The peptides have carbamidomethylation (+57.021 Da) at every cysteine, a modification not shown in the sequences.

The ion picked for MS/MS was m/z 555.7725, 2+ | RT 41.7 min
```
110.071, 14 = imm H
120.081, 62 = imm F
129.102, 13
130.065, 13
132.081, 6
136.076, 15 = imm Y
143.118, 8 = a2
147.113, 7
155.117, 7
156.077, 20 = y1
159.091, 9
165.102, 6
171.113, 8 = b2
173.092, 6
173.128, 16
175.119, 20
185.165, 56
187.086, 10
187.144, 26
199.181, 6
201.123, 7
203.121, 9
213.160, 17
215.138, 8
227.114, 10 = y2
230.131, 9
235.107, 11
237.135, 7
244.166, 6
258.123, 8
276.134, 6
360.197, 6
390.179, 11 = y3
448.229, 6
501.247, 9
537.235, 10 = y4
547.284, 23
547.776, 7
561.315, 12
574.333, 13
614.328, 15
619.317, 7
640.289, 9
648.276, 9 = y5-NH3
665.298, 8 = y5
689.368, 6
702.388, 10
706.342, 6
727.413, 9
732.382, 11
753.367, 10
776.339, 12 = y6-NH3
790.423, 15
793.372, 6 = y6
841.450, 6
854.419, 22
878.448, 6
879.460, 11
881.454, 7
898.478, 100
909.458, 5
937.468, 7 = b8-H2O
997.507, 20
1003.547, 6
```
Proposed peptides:
* LGFQQFYAH	99%
Mods: none
Calculated mass: 1109.5294 Da
Precursor error: +0.9 ppm
Bonds covered: 7 of 8
Observed mass: 1109.530 Da
Termini: one end was not made by the enzyme
Residues the ladder does not order: L1-G2

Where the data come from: Sample origin: Scophthalmus maximus. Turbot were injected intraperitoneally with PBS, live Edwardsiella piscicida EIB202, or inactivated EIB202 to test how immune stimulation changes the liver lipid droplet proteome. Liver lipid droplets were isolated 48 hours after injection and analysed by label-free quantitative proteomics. Recorded for this sample: material: liver lipid droplets; time: 48 hours post-injection; treatment: PBS injection (control). Peptides were generated by digestion with trypsin. The fragmentation method was HCD, and the measurements were made on Q Exactive HF.